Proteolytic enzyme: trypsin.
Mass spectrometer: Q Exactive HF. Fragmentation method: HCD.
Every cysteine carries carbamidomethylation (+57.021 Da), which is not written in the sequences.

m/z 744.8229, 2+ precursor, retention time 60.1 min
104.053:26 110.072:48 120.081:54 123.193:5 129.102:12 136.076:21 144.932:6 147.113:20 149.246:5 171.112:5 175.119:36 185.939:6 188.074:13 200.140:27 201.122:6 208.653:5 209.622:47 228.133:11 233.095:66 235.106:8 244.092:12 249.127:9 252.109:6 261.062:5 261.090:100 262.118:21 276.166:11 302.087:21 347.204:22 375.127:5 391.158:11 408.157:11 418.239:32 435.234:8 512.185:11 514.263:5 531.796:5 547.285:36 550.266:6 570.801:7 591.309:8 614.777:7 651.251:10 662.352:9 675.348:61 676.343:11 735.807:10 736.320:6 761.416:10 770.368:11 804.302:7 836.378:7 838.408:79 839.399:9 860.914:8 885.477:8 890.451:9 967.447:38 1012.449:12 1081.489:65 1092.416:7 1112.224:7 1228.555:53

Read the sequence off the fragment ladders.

The precursor appears at m/z 744.8229 with charge 2+; its neutral mass is 1487.631 Da.

Beginning at water plus a proton (19.018), read the y ions from the C-terminus:
y1 175.119: +156.101 = R
y2 276.166: +101.047 = T
y3 347.204: +71.038 = A
y4 418.239: +71.035 = A
y5 547.285: +129.046 = E
y6 675.348: +128.063 = Q
y7 838.408: +163.060 = Y
y8 967.447: +129.039 = E
y9 1081.489: +114.042 = N
y10 1228.555: +147.066 = F
Taking the last y ion from MH+ leaves 260.08 = a gap that could be E + M

The b ladder begins at 1.007 (a proton) and is read from the N-terminus:
b2 261.090: +260.083 = a gap that could be E + M
b3 408.157: +147.067 = F
b5 651.251: +243.094 = a gap that could be D + Q, or E + N, or G + W

That gives [260.083]FNEYQEAATR; these steps do not settle the rest.

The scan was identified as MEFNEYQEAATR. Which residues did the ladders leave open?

- ME: calculated 260.083, observed 260.083
The peptide's calculated mass is 1487.635 Da.

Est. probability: 0.99
Fragment annotation:
y1: 175.12
y2: 276.17
y3: 347.20
y4: 418.24
y5: 547.29
y6: 675.35
y7: 838.41
y8: 967.45
y9: 1081.49
y10: 1228.56
y10 2+: 614.78
b2: 261.09
b3: 408.16
b5: 651.25
a2: 233.10
precursor-H2O 2+: 735.81
precursor-NH3 2+: 736.32
NE internal: 244.09
FN internal: 262.12
EFN internal: 391.16
immonium M: 104.05
immonium F: 120.08
immonium Y: 136.08